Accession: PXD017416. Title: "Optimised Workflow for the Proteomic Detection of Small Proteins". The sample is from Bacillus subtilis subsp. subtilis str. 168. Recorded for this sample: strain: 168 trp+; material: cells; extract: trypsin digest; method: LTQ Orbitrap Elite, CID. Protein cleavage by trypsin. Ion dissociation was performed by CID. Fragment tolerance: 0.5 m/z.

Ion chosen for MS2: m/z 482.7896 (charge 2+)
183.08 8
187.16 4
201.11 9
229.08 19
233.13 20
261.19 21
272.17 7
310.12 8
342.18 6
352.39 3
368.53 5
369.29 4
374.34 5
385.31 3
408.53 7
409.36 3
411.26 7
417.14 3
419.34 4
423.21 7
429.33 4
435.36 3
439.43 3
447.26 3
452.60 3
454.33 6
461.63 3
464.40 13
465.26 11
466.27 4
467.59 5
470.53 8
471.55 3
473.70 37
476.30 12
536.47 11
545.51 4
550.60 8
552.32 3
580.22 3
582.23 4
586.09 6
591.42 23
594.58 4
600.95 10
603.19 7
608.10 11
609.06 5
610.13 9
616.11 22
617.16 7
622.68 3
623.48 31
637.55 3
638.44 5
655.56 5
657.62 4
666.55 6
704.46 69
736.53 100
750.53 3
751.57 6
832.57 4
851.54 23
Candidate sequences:
* LDLSLLYK, 99%
Formula: C46H77N9O13
Mass error: +0.6 ppm
Matched intensity: 40%
Bonds covered: 6 of 7
Stretches of unproven order: Y7-K8
Interpreted peaks:
183.08 8 unknown
187.16 4 unknown
201.11 9 a2
229.08 19 b2
233.13 20 unknown
261.19 21 unknown
272.17 7 unknown
310.12 8 y2
342.18 6 b3
352.39 3 unknown
368.53 5 unknown
369.29 4 unknown
374.34 5 unknown
385.31 3 unknown
408.53 7 unknown
409.36 3 unknown
411.26 7 b4-H2O
417.14 3 unknown
419.34 4 unknown
423.21 7 y3
429.33 4 b4
435.36 3 unknown
439.43 3 unknown
447.26 3 unknown
452.60 3 unknown
454.33 6 unknown
461.63 3 unknown
464.40 13 unknown
465.26 11 unknown
466.27 4 unknown
467.59 5 unknown
470.53 8 unknown
471.55 3 unknown
473.70 37 prec-H2O^2+
476.30 12 unknown
536.47 11 y4
545.51 4 unknown
550.60 8 unknown
552.32 3 unknown
580.22 3 unknown
582.23 4 unknown
586.09 6 unknown
591.42 23 unknown
594.58 4 unknown
600.95 10 unknown
603.19 7 unknown
608.10 11 unknown
609.06 5 unknown
610.13 9 unknown
616.11 22 unknown
617.16 7 unknown
622.68 3 unknown
623.48 31 y5
637.55 3 b6-H2O
638.44 5 unknown
655.56 5 b6
657.62 4 unknown
666.55 6 unknown
704.46 69 unknown
736.53 100 y6
750.53 3 unknown
751.57 6 unknown
832.57 4 unknown
851.54 23 y7